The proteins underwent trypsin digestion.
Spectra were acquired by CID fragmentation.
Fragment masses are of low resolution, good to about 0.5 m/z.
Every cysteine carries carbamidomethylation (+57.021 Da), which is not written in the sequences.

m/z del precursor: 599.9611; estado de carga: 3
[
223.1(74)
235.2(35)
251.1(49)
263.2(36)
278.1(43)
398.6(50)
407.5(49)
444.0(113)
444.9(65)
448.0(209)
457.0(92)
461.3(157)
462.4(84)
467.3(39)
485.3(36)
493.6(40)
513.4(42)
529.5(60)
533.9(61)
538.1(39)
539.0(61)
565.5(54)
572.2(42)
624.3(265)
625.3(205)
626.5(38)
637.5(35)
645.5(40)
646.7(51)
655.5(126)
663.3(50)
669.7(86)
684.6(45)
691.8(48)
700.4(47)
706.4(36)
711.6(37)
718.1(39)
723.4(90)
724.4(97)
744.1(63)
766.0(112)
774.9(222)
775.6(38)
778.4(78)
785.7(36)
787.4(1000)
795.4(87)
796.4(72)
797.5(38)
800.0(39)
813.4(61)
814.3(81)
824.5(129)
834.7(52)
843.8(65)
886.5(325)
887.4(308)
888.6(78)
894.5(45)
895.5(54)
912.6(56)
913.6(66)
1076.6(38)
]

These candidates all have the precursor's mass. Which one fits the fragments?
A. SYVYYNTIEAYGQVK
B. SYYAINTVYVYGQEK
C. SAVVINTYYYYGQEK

B fits best. The matched b and y ions number 3 for A, 10 for B and 3 for C.

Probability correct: 99%
Explained peaks:
- 223.1: a2
- 251.1: b2
- 444.0: y7++
- 448.0: b8-H2O++
- 457.0: b8++
- 461.3: y4
- 467.3: b4-H2O
- 485.3: b4
- 624.3: y5
- 669.7: b11++
- 706.4: y6-NH3
- 723.4: y6
- 795.4: b7-H2O
- 813.4: b7
- 886.5: y7
- 912.6: b8